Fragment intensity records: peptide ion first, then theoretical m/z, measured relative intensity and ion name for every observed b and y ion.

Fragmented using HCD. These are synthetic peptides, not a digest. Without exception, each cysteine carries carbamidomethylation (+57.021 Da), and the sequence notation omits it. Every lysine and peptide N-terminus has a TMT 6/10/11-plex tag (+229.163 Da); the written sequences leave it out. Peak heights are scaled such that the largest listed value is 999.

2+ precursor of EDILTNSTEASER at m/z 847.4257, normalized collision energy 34
175.119,509 y_1
304.162,100 y_2
359.213,230 b_1
391.194,60 y_3
462.231,330 y_4
474.240,999 b_2
587.324,350 b_3
700.408,360 b_4
779.353,90 y_7
801.456,130 b_5
893.396,140 y_8
915.498,120 b_6
994.444,280 y_9
1002.531,90 b_7
1103.578,60 b_8
1107.528,230 y_10
1220.612,410 y_11
1232.621,180 b_9
1303.658,70 b_10
1335.639,130 y_12
1519.733,90 b_12

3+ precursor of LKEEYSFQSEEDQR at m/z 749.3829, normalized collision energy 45
175.119,300 y_1
303.178,999 y_2
343.254,110 b_1
350.760,30 b_2(2+)
415.281,90 b_3(2+)
418.204,40 y_3
479.802,190 b_4(2+)
547.247,40 y_4
561.334,60 b_5(2+)
604.850,80 b_6(2+)
676.290,20 y_5
678.384,20 b_7(2+)
700.512,30 b_2
742.414,20 b_8(2+)
763.322,50 y_6
829.555,30 b_3
891.380,20 y_7
958.597,40 b_4
1038.449,20 y_8
1121.661,20 b_5
1125.481,20 y_9
1208.693,10 b_6

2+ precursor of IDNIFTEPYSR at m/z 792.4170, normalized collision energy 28
175.119,250 y_1
262.151,40 y_2
343.254,310 b_1
458.281,759 b_2
522.267,999 y_4
572.324,160 b_3
651.310,50 y_5
685.408,220 b_4
752.357,70 y_6
832.477,120 b_5
899.426,110 y_7
933.524,70 b_6
1012.510,30 y_8
1062.567,340 b_7
1126.553,200 y_9
1241.580,110 y_10
1322.683,10 b_9
1409.715,30 b_10

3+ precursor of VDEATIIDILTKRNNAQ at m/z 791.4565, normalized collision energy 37
329.239,260 b_1
444.266,490 b_2
480.283,50 y_6(2+)
530.807,110 y_7(2+)
573.308,230 b_3
587.349,130 y_8(2+)
602.300,150 y_5
643.891,999 y_9(2+)
701.404,110 y_10(2+)
745.393,450 b_5
757.946,100 y_11(2+)
814.488,60 y_12(2+)
858.477,290 b_6
865.012,60 y_13(2+)
886.034,40 b_12(2+)
900.531,90 y_14(2+)
959.558,60 y_6
965.052,110 y_15(2+)
971.561,90 b_7
1022.565,130 y_16(2+)
1060.606,150 y_7
1078.128,10 b_15(2+)
1086.588,420 b_8
1113.646,10 b_16(2+)
1173.690,90 y_8
1199.672,40 b_9
1286.774,40 y_9
1312.756,20 b_10
1401.801,60 y_10
1514.885,30 y_11

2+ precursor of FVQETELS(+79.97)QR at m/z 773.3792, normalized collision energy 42
175.119,919 y_1
303.178,280 y_2
377.239,999 b_1
476.307,689 b_2
604.366,430 b_3
733.408,559 b_4
834.456,210 b_5
963.498,270 b_6

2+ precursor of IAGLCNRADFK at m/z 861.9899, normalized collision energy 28
343.254,480 b_1
376.276,290 y_1
414.291,230 b_2
471.313,170 b_3
507.789,50 b_7(2+)
523.344,999 y_2
584.397,140 b_4
600.821,529 b_9(2+)
638.371,80 y_3
655.348,40 y_9(2+)
674.356,40 b_10(2+)
690.866,60 y_10(2+)
709.408,140 y_4
744.428,60 b_5
865.509,30 y_5
979.552,50 y_6
1014.572,60 b_7
1139.583,90 y_7
1200.636,919 b_9
1252.667,40 y_8
1309.688,210 y_9
1347.704,80 b_10
1380.726,450 y_10

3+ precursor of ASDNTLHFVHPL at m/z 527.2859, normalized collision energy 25
132.102,50 y_1
229.155,999 y_2
366.214,40 y_3
375.208,230 y_6(2+)
431.750,60 y_7(2+)
484.754,200 b_7(2+)
503.266,200 b_3
539.296,110 y_9(2+)
558.288,330 b_8(2+)
607.822,420 b_9(2+)
612.350,150 y_5
617.309,90 b_4
676.351,899 b_10(2+)
718.357,160 b_5
749.409,250 y_6
831.441,170 b_6
862.493,40 y_7

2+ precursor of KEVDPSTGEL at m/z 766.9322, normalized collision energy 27
419.214,34 y_4
514.313,34 b_5(2+)
557.829,138 b_6(2+)
587.428,17 b_1
603.298,620 y_6
608.353,241 b_7(2+)
636.864,172 b_8(2+)
701.385,999 b_9(2+)
716.471,17 b_2
718.325,34 y_7
815.539,52 b_3
930.566,551 b_4
1114.651,34 b_6